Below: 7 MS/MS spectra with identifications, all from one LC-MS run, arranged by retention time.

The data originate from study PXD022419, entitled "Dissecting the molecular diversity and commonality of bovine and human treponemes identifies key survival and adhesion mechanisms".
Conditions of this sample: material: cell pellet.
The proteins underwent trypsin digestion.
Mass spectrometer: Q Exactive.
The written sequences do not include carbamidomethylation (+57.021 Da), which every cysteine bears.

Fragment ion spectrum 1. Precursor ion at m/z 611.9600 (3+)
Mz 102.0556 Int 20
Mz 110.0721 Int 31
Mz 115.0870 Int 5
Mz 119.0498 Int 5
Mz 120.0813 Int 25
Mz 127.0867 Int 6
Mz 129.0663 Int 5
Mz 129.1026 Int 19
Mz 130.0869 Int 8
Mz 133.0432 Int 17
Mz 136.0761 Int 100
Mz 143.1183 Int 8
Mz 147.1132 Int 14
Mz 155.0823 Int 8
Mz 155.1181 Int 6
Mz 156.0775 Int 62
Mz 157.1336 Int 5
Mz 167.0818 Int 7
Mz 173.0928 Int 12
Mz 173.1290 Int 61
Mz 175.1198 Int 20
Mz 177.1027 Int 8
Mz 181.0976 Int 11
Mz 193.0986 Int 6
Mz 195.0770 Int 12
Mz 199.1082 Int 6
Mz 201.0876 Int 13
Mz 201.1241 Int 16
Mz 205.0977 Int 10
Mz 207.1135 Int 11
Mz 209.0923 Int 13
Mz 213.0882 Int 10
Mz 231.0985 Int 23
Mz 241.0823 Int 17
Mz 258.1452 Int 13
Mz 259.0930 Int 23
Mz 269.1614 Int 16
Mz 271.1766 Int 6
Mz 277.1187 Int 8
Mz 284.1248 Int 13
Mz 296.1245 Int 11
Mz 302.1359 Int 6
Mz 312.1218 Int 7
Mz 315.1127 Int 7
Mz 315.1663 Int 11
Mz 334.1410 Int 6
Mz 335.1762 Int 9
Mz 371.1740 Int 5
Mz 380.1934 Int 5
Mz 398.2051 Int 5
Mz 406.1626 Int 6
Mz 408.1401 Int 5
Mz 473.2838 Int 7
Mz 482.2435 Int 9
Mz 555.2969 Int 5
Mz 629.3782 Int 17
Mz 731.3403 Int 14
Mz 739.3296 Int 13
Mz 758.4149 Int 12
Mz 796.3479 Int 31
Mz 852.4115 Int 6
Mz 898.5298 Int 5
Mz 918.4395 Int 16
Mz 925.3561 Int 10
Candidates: {"AETLCQNVCEGVNAIR": "90%"}
Identified fragments: 175.1198 = y1; 473.2838 = y4; 629.3782 = y6; 758.4149 = y7; 918.4395 = y8; 201.0876 = b2; 302.1359 = b3; 271.1766 = y2-NH3; 284.1248 = b3-H2O; 173.0928 = a2; 102.0556 = Imm-E; 133.0432 = Imm-C(cam)
Likely co-fragmented peptide: EPSLGPCFGMK, charge 2, m/z 611.79; its peaks: 147.1132 = y1; 335.1762 = y3; 482.2435 = y4; 739.3296 = y6; 796.3479 = y7

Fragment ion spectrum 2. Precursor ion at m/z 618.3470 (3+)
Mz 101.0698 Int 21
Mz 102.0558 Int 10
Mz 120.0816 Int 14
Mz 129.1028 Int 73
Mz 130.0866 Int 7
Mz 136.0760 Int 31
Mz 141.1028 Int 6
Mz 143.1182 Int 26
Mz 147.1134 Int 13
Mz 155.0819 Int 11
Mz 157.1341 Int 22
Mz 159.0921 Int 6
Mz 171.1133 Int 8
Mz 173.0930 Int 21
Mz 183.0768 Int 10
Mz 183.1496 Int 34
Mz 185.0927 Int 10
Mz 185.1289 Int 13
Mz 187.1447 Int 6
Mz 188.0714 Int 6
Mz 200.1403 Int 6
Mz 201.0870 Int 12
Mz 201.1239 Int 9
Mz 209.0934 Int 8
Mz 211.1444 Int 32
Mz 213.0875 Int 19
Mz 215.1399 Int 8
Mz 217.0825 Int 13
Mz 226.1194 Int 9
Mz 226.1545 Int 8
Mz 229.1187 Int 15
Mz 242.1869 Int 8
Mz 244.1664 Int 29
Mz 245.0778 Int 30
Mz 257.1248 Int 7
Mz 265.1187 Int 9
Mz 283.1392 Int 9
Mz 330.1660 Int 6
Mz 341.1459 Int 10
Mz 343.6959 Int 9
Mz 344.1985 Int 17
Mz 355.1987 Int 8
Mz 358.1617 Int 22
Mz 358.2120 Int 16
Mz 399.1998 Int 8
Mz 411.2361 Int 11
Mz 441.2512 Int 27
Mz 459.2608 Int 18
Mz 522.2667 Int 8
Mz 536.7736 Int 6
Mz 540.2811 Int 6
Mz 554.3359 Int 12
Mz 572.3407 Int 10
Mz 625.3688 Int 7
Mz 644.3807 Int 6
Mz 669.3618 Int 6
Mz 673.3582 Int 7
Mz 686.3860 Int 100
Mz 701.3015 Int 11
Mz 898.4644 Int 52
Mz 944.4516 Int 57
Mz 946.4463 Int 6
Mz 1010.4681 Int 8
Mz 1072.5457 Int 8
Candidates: {"LAPLFTIAQPDPANKEK": "90%"}
Identified fragments: 147.1134 = y1; 686.3860 = y6; 343.6959 = y6^2; 898.4644 = y8; 185.1289 = b2; 129.1028 = y1-H2O; 130.0866 = y1-NH3; 669.3618 = y6-NH3; 540.2811 = y10-H2O^2; 625.3688 = b6-H2O; 157.1341 = a2; 283.1392 = int(PAN); 341.1459 = int(QPD); 358.2120 = int(PLF); 411.2361 = int(PANK); 459.2608 = int(PLFT); 101.0698 = Imm-Q; 102.0558 = Imm-E; 120.0816 = Imm-F

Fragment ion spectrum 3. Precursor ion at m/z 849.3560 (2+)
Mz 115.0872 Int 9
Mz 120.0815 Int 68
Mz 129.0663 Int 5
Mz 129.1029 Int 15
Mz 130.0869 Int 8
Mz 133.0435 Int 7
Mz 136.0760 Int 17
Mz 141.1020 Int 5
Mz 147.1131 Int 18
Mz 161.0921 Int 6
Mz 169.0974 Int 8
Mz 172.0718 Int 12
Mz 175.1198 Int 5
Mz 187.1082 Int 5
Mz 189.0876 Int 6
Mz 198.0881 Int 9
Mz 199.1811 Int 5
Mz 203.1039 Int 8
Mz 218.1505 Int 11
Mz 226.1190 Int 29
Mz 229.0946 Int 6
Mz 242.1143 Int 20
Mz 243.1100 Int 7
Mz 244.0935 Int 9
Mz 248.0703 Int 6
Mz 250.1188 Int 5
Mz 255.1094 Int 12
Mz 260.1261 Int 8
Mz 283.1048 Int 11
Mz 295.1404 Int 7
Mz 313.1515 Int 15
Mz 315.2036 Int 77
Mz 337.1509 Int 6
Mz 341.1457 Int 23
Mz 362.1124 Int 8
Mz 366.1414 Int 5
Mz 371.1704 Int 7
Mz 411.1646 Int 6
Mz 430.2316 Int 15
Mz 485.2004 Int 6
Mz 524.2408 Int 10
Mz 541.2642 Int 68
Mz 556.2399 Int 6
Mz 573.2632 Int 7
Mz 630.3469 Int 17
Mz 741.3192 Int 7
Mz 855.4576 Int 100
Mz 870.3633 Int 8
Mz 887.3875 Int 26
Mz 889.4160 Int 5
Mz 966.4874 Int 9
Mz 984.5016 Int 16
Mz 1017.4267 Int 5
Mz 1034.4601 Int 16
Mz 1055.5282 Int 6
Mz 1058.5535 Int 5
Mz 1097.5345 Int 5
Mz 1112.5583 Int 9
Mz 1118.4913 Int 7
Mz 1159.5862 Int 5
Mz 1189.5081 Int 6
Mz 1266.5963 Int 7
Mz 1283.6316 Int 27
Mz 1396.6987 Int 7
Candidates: {"CSNFASFMQEDAYK": "90%"}
Identified fragments: 147.1131 = y1; 1118.4913 = y9; 1189.5081 = y10; 248.0703 = b2; 362.1124 = b3; 129.1029 = y1-H2O; 130.0869 = y1-NH3; 133.0435 = a1; 120.0815 = Imm-F; 136.0760 = Imm-Y
Likely co-fragmented peptide: TSAAGNANAEFIIGNGAEPQSLDPAK, charge 3, m/z 848.42; its peaks: 189.0876 = b2; 218.1505 = y2; 260.1261 = b3; 315.2036 = y3; 430.2316 = y4; 573.2632 = b7; 630.3469 = y6; 855.4576 = y8; 887.3875 = b10; 984.5016 = y9; 1034.4601 = b11; 1112.5583 = y11; 1283.6316 = y13

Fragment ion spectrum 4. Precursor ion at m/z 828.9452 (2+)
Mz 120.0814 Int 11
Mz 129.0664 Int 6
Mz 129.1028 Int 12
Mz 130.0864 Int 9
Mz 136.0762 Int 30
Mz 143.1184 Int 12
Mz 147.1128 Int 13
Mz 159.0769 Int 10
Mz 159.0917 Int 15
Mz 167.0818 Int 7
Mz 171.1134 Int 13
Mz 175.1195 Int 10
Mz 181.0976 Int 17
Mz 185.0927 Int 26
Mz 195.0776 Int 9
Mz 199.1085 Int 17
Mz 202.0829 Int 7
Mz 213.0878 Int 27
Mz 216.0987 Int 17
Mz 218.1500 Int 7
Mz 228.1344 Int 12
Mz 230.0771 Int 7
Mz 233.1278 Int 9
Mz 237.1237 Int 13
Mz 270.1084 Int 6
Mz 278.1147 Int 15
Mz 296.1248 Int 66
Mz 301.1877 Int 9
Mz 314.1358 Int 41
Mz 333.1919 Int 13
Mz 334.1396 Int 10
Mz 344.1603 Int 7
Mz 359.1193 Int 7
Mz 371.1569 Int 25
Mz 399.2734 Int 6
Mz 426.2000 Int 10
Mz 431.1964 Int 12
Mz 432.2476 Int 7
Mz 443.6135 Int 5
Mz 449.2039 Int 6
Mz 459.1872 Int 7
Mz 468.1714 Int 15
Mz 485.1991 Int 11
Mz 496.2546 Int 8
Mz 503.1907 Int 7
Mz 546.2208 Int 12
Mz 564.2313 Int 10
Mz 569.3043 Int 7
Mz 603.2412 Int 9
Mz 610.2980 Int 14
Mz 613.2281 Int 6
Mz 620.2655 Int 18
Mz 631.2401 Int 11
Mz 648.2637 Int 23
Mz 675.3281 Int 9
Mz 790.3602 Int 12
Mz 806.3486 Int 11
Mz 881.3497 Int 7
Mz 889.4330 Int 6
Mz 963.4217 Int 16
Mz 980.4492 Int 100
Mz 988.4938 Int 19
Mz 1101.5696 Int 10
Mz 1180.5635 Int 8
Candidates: {"SAGINLIVVDAGDDVAK": "90%"}
Identified fragments: 147.1128 = y1; 218.1500 = y2; 432.2476 = y4; 675.3281 = y7; 790.3602 = y8; 889.4330 = y9; 988.4938 = y10; 1101.5696 = y11; 159.0769 = b2; 216.0987 = b3; 129.1028 = y1-H2O; 130.0864 = y1-NH3; 426.2000 = b5-NH3
Likely co-fragmented peptide: DPTYSLPGTDNYWK, charge 2, m/z 828.88; its peaks: 213.0878 = b2; 314.1358 = b3; 333.1919 = y2; 496.2546 = y3; 564.2313 = b5; 610.2980 = y4; 980.4492 = y8; 1180.5635 = y10

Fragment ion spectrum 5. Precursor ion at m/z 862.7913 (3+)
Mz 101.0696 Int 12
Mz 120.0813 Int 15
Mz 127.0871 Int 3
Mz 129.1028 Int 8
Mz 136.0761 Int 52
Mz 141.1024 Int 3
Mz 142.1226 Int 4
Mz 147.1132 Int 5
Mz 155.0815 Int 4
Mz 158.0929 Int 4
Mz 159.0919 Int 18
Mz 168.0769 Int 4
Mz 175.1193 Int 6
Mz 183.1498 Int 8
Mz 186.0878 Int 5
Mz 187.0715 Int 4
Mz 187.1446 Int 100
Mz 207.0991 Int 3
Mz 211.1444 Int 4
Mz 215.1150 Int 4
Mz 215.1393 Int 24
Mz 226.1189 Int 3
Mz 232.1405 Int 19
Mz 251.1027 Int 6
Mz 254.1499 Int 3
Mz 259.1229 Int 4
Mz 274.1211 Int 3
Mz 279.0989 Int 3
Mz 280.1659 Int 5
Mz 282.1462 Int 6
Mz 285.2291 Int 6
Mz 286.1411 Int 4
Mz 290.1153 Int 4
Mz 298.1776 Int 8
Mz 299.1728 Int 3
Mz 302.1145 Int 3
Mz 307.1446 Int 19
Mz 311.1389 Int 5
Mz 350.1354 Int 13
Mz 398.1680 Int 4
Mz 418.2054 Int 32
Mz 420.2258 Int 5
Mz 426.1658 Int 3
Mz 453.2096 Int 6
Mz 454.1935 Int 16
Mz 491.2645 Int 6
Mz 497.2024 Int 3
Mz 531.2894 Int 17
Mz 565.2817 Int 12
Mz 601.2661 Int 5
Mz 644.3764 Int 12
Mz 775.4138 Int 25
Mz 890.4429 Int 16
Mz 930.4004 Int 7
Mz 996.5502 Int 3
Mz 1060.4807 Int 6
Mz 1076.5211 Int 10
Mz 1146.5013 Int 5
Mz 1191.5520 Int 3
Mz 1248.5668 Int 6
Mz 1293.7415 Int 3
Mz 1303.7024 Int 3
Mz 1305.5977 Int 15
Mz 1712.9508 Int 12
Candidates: {"TIADYFYPISIVNKDEILAICK": "90%"}
Identified fragments: 147.1132 = y1; 307.1446 = y2; 420.2258 = y3; 491.2645 = y4; 1712.9508 = y15; 215.1393 = b2; 129.1028 = y1-H2O; 290.1153 = y2-NH3; 187.1446 = a2; 280.1659 = int(PIS-H2O); 298.1776 = int(PIS); 350.1354 = int(ADY); 426.1658 = int(DYF); 497.2024 = int(ADYF); 120.0813 = Imm-F; 136.0761 = Imm-Y

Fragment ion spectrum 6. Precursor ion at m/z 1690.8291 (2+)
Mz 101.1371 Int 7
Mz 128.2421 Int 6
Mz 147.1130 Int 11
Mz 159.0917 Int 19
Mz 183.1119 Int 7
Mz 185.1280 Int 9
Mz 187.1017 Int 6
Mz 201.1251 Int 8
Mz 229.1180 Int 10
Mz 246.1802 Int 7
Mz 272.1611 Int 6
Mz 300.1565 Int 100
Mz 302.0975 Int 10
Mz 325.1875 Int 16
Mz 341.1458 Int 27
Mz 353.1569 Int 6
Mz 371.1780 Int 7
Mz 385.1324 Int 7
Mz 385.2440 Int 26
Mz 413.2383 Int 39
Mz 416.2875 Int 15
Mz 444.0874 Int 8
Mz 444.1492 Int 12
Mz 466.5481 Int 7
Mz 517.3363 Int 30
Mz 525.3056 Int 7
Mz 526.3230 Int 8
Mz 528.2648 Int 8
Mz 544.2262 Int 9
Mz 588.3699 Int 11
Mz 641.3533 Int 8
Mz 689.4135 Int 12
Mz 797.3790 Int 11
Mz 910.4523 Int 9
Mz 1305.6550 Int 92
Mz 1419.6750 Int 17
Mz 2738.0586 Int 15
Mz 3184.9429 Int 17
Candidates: {"IADLIDEGTWCPLNSLYNPQDFETATGIVK": "90%"}
Identified fragments: 147.1130 = y1; 246.1802 = y2; 416.2875 = y4; 517.3363 = y5; 588.3699 = y6; 689.4135 = y7; 1305.6550 = y12; 185.1280 = b2; 300.1565 = b3; 413.2383 = b4; 526.3230 = b5; 641.3533 = b6; 1419.6750 = y25-NH3^2; 910.4523 = b9-H2O; 272.1611 = a3; 385.2440 = a4; 183.1119 = int(SL-H2O); 201.1251 = int(SL); 229.1180 = int(DL); 302.0975 = int(DEG); 325.1875 = int(PLN); 341.1458 = int(PQD); 525.3056 = int(PLNSL); 159.0917 = Imm-W

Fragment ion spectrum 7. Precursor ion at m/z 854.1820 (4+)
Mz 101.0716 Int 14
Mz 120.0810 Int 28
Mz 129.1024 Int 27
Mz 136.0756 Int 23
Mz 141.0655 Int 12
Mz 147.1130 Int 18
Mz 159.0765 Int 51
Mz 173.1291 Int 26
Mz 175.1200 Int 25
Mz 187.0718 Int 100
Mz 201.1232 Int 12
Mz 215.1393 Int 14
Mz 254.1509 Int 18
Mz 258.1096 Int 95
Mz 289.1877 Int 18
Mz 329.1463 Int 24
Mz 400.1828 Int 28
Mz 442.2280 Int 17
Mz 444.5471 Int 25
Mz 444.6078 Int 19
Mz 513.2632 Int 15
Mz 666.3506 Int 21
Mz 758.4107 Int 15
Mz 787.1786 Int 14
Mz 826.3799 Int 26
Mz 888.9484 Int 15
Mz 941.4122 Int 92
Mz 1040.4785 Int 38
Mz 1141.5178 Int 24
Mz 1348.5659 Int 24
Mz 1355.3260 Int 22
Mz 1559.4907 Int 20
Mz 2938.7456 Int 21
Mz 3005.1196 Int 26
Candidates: {"DAAAALLTLDTILQNGVSTEQFTVDCTNYLR": "90%"}
Identified fragments: 175.1200 = y1; 666.3506 = y5; 826.3799 = y6; 941.4122 = y7; 1040.4785 = y8; 1141.5178 = y9; 187.0718 = b2; 258.1096 = b3; 329.1463 = b4; 400.1828 = b5; 513.2632 = b6; 159.0765 = a2; 173.1291 = int(TV-CO); 201.1232 = int(TV); 215.1393 = int(LT); 101.0716 = Imm-Q; 120.0810 = Imm-F; 136.0756 = Imm-Y